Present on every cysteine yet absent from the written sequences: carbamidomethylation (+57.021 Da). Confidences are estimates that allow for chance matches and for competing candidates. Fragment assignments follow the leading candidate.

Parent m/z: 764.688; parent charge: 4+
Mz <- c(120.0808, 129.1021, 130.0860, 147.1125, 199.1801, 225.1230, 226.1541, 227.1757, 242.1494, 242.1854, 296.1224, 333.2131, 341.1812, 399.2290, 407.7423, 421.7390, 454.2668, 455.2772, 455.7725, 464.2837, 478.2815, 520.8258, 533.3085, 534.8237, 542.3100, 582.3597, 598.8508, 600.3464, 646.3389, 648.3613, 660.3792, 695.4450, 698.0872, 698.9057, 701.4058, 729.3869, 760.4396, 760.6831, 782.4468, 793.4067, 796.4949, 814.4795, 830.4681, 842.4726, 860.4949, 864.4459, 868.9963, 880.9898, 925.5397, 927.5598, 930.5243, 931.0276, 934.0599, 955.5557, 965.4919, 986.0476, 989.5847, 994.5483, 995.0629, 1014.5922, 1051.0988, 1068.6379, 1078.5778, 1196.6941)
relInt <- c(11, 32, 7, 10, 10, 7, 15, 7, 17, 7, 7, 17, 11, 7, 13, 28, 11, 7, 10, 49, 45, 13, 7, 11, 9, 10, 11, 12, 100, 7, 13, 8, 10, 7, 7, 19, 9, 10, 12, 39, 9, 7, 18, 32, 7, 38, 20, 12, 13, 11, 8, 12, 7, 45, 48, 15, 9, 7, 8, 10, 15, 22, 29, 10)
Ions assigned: 120.0808 -> F immonium, 129.1021 -> y1-H2O, 130.0860 -> y1-NH3, 147.1125 -> y1, 199.1801 -> LI-CO internal, 226.1541 -> PK internal, 227.1757 -> LI internal, 242.1494 -> IQ internal, 242.1854 -> IK internal, 333.2131 -> y3, 341.1812 -> PKD internal, 421.7390 -> b7++, 454.2668 -> PKDI internal, 478.2815 -> b8++, 534.8237 -> b9++, 582.3597 -> PKDIK internal, 598.8508 -> b10++, 600.3464 -> b5, 646.3389 -> y6, 660.3792 -> y12++, 695.4450 -> PKDIKL internal, 698.9057 -> b12++, 729.3869 -> b6, 793.4067 -> y7, 814.4795 -> a7, 830.4681 -> y15++, 842.4726 -> b7, 864.4459 -> y8, 868.9963 -> b15++, 880.9898 -> y16++, 925.5397 -> b16++, 927.5598 -> a8, 930.5243 -> y17++, 931.0276 -> y17++ isotope, 955.5557 -> b8, 965.4919 -> y9, 986.0476 -> y18-NH3++, 989.5847 -> b17++, 994.5483 -> y18++, 1051.0988 -> y19++, 1068.6379 -> b9, 1078.5778 -> y10, 1196.6941 -> b10
Ranking:
1) SRKEVELIIQVTPKDIKLTAFPSESVK | near certain
Modified residues: none | Molecular formula: C138H235N35O42 | Monoisotopic mass: 3054.7329 Da | Intensity explained: 79%

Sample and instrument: The specimen is from Homo sapiens. The digest was prepared with trypsin. Tandem mass spectra were obtained by HCD.